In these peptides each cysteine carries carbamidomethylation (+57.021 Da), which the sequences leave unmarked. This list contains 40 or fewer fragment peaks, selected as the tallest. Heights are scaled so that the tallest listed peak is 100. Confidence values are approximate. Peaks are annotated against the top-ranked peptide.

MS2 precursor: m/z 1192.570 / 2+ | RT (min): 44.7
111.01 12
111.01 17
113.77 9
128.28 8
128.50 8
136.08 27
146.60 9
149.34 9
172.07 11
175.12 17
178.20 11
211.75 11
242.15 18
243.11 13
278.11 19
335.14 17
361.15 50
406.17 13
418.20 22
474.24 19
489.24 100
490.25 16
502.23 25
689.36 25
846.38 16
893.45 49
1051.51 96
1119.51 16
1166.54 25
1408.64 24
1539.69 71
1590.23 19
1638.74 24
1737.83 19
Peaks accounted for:
175.12: y_1
418.20: y_3
489.24: y_4
689.36: y_6
893.45: y_8
1051.51: y_10
1166.54: y_11
1408.64: y_13
1539.69: y_14
1638.74: y_15
1737.83: y_16
278.11: b_2
335.14: b_3
406.17: b_4
502.23: b_5-NH3
172.07: NG internal
242.15: IQ internal
243.11: NQ internal
136.08: Y immonium
Best match: YNGAIQVVMNQDGTGFTVANER
Certainty: 99%
Modifications: none; Chemical formula: C101H158N30O35S; Monoisotopic mass: 2383.1227 Da; Bond coverage: 14 of 21; Precursor neutral mass: 2383.125 Da

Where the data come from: Organism of origin: Homo sapiens. Proteins were proteolysed with trypsin. Fragmentation type: HCD.